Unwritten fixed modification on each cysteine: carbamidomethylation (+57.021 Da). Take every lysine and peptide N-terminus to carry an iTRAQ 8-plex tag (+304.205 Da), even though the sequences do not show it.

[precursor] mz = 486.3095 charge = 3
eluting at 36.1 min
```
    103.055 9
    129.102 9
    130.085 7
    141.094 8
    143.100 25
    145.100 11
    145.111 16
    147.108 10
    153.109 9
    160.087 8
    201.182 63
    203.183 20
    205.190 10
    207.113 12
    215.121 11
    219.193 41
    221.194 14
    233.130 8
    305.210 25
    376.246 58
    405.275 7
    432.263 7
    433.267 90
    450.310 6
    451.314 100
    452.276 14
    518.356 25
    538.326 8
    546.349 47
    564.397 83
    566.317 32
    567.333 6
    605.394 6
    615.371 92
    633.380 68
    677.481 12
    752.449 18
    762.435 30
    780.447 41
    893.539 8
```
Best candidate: AGISFIIK
Est. probability: 0.99
Other candidates: none in contention
Modified residues: only the fixed ones
Molecular formula: C55[13C]14H117N15[15N]2O16
Calculated mass: 1455.9275 Da
Mass error: -14.2 ppm
Share of listed intensity explained: 65%
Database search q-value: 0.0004
Species: Mus musculus
Observed mass: 1455.907 Da
Order not shown by the fragments: none
Peaks accounted for: 451.31 is y1; 615.37 is b4-18; 433.27 is b2; 564.40 is y2; 633.38 is b4; 376.25 is b1; 546.35 is b3; 780.45 is b5; 762.44 is b5-18; 305.21 is cleaved tag; 518.36 is a3; 752.45 is a5; 677.48 is y3; 893.54 is b6; 405.28 is a2

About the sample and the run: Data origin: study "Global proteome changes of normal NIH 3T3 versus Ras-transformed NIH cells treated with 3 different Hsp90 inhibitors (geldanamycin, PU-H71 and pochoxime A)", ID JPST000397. Biological source: Mus musculus. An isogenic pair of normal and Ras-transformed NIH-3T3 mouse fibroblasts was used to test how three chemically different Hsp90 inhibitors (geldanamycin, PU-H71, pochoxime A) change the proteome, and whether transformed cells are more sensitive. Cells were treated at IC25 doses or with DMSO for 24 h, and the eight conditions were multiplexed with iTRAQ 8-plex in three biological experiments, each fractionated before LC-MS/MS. Sample details: material: cultured fibroblast cells; time: 24 h treatment; medium: DMEM with 10% fetal bovine serum; mixed in run: normal NIH-3T3 and Ras-transformed NIH-3T3 cells treated with vehicle (DMSO), geldanamycin, PU-H71 or pochoxime A. Proteolysis was carried out with trypsin. The spectra were recorded on TripleTOF 5600.